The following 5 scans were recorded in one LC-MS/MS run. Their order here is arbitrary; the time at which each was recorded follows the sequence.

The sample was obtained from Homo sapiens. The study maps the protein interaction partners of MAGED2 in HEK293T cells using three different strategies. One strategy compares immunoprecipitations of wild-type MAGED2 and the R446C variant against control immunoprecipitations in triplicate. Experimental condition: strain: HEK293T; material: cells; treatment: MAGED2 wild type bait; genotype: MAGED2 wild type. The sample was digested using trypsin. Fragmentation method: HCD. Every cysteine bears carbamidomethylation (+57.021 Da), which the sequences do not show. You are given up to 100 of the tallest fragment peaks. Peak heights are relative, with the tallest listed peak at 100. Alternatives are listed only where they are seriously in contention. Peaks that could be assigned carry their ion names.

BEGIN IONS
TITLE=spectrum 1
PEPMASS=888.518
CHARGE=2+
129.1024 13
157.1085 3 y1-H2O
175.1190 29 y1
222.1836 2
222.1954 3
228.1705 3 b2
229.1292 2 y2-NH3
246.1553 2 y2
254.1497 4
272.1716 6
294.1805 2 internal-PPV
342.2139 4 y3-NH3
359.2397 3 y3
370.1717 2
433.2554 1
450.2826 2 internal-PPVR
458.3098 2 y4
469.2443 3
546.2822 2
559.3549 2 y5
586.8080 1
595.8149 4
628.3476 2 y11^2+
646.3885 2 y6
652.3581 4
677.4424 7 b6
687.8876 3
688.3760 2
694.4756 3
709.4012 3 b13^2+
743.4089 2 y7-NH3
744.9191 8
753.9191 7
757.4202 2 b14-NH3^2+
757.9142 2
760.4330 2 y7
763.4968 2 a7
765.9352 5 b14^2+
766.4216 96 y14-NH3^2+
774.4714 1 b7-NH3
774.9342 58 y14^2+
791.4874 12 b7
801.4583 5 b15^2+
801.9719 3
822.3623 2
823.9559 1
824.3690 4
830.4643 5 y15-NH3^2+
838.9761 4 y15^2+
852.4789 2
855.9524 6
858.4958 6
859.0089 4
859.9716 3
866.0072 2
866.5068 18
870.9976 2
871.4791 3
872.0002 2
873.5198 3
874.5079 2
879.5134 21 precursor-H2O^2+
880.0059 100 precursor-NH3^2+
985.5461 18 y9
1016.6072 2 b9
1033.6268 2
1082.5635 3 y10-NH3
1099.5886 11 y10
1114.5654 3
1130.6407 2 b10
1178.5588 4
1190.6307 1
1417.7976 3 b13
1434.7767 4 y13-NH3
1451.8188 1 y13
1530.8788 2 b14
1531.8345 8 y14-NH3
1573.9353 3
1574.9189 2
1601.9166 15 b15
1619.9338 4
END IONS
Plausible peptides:
#1 VKPPVRNPQNSTVLAR (prob. 0.99)
Eluted at 15.6 min

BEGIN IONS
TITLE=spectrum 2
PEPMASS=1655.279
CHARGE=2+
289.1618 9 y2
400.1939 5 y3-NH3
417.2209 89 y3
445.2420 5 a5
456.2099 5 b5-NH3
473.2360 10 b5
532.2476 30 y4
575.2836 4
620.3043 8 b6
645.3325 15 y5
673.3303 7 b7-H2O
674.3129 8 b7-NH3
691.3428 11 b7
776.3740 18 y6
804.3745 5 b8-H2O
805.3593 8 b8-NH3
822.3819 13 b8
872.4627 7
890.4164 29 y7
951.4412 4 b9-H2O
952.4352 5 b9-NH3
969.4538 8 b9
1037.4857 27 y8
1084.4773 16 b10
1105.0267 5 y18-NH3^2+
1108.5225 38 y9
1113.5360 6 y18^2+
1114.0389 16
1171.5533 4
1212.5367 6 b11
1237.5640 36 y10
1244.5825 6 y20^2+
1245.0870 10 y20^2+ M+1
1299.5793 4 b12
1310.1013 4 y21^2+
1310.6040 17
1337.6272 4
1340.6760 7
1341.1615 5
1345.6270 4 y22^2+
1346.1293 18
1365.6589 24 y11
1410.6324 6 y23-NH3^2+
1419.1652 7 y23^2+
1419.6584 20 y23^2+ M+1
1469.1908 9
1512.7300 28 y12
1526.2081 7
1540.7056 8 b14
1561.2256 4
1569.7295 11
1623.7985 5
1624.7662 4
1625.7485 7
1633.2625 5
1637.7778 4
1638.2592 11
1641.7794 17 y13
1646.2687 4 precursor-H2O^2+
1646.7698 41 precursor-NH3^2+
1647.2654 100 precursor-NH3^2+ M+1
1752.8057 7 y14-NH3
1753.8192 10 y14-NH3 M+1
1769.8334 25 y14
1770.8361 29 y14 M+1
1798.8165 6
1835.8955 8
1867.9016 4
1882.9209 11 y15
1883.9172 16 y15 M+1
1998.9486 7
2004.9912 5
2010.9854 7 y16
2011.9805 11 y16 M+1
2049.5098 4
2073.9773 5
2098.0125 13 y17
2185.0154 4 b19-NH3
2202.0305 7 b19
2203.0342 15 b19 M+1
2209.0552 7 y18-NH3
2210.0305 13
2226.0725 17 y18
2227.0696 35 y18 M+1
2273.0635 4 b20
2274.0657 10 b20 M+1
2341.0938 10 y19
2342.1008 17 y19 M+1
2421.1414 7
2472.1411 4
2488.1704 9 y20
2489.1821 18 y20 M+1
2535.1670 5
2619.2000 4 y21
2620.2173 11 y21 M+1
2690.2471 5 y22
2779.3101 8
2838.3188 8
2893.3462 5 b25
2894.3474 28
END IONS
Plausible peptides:
#1 ATSNVFAMFDQSQIQEFKEAFNMIDQNR (prob. 0.99)
Eluted at 41.8 min

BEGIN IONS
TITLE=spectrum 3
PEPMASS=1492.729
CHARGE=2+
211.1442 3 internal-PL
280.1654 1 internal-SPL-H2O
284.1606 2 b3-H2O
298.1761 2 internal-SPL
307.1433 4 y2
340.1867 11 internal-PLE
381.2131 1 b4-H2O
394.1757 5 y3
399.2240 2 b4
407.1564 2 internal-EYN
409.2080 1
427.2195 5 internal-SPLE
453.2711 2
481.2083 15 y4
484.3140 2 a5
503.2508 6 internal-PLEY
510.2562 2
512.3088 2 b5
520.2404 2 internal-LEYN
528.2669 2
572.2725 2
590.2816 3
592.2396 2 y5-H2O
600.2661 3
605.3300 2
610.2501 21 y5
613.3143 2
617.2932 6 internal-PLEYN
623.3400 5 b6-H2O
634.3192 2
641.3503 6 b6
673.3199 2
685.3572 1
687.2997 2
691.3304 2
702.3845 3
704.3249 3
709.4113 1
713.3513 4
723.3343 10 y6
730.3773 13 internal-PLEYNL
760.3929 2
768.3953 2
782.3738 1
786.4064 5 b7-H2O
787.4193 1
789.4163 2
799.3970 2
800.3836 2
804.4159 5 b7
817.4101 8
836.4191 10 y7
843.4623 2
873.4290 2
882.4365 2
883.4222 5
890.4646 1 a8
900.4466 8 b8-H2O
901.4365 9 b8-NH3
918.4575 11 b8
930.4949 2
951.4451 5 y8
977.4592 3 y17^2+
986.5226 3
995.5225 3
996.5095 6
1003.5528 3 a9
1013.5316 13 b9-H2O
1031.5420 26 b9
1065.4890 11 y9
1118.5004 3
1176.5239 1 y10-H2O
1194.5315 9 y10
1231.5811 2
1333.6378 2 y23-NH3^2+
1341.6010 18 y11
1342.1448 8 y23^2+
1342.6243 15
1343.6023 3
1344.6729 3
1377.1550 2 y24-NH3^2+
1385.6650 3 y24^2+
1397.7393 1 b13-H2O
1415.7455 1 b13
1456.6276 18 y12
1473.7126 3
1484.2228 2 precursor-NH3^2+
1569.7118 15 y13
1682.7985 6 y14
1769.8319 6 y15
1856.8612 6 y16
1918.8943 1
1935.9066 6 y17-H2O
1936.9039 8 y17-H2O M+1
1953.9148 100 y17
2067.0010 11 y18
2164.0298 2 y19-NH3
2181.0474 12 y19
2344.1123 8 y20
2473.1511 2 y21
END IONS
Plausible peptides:
#1 LTSPLEYNLPSSLLDFENDLIESSCK (prob. 0.99)
Eluted at 44.5 min

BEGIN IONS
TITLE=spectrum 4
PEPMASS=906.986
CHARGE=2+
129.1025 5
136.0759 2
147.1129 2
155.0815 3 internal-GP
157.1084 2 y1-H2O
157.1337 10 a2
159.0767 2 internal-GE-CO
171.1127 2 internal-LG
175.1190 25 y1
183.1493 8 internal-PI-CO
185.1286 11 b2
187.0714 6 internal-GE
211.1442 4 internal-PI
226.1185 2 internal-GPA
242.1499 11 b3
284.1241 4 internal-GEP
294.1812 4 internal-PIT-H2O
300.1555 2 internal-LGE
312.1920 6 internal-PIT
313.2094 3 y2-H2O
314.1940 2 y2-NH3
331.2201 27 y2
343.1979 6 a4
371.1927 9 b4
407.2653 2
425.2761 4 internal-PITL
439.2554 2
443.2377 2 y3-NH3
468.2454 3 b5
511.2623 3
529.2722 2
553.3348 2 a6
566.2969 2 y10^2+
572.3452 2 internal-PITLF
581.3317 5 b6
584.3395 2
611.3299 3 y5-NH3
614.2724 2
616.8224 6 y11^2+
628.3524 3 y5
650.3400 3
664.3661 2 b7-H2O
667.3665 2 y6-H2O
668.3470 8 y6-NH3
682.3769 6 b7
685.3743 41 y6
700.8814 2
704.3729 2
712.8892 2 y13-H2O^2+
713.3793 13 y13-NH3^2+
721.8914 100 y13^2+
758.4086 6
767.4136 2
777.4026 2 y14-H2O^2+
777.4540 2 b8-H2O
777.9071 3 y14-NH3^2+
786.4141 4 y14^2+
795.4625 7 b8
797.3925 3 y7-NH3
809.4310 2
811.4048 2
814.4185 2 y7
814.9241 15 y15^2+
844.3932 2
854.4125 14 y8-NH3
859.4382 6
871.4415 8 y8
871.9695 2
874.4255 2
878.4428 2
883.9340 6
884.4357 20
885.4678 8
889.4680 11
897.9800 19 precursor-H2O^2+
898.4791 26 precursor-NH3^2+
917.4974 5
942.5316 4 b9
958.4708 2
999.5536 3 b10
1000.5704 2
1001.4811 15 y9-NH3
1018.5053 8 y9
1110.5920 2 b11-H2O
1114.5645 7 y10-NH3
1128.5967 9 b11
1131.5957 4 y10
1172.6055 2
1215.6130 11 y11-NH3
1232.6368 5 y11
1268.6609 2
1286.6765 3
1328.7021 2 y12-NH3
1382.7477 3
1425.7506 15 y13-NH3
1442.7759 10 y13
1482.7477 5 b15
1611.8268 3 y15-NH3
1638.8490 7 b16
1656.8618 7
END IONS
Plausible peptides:
#1 ALGEPITLFGEGPAERR (prob. 0.99)
Eluted at 29.2 min

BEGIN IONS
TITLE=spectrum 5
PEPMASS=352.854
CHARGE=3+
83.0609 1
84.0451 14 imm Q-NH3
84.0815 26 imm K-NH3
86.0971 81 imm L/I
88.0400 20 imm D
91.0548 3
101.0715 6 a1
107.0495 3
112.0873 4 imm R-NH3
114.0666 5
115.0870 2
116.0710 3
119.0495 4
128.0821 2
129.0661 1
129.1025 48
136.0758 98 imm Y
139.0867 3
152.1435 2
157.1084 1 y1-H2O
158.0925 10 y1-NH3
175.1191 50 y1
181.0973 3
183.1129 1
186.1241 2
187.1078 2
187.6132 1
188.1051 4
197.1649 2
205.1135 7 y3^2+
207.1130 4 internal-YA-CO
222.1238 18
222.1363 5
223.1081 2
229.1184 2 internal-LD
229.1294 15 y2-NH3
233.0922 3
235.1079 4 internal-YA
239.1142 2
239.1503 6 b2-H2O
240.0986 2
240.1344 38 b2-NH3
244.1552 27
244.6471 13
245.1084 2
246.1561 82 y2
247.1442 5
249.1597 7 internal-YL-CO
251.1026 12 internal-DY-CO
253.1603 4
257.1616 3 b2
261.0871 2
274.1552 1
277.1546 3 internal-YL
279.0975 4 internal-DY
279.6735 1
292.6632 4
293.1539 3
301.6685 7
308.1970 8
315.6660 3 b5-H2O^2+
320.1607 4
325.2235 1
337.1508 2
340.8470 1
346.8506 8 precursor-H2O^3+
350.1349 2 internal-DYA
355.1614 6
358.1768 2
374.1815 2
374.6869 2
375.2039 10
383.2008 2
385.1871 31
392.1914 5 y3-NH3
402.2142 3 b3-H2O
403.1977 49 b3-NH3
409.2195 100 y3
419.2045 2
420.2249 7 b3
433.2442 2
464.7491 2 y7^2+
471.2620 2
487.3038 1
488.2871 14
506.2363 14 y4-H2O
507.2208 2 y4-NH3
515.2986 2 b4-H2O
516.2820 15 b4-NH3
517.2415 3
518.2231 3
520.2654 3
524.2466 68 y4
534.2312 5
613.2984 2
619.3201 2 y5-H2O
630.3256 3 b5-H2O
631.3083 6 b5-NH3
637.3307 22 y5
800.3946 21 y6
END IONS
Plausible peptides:
#1 QKYLDYAR (prob. 0.99)
Eluted at 16.5 min